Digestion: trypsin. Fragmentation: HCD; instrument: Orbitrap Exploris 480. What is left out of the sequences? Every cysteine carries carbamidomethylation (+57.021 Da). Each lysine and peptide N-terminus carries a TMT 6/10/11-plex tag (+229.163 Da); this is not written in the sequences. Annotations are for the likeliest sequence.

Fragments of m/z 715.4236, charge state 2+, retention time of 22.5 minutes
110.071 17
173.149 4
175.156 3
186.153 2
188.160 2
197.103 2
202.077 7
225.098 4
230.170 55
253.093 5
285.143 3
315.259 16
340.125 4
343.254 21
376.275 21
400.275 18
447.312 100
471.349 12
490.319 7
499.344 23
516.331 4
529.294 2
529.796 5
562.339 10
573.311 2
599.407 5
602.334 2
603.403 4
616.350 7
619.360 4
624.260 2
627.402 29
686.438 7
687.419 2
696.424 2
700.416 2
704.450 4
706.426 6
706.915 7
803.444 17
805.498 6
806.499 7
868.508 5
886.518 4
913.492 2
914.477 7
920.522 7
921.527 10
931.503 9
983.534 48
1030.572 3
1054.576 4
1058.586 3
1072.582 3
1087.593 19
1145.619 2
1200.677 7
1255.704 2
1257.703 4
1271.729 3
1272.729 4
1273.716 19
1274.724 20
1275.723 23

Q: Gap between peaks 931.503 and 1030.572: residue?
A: The residue matching the gap of 99.069 is valine (V), residue mass 99.068.

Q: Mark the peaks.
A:
* 376.275 = y1 +K
* 447.312 = y2 +A
* 562.339 = y3 +N(deam)
* 619.360 = y4 +G
* 803.444 = y6 +SP
* 931.503 = y7 +Q
* 1030.572 = y8 +V
* 1087.593 = y9 +G
* 343.254 = b1 +I
* 400.275 = b2 +G
* 499.344 = b3 +V
* 627.402 = b4 +Q
* 868.508 = b7 +SPG
* 983.534 = b8 +N(deam)
* 1054.576 = b9 +A
* 602.334 = y4-17
* 913.492 = y7-18
* 914.477 = y7-17
* 696.424 = b5-18
* 315.259 = a1
* 471.349 = a3
* 599.407 = a4
* 706.915 = parent-17^2+
* 230.170 = cleaved tag

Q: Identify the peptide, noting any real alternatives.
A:
1. IGVQSPGN(deam)AK (confidence 99%)

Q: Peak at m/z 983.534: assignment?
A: The peak at m/z 983.534 belongs to b8, i.e. the first 8 residues (IGVQSPGN), charge 1+.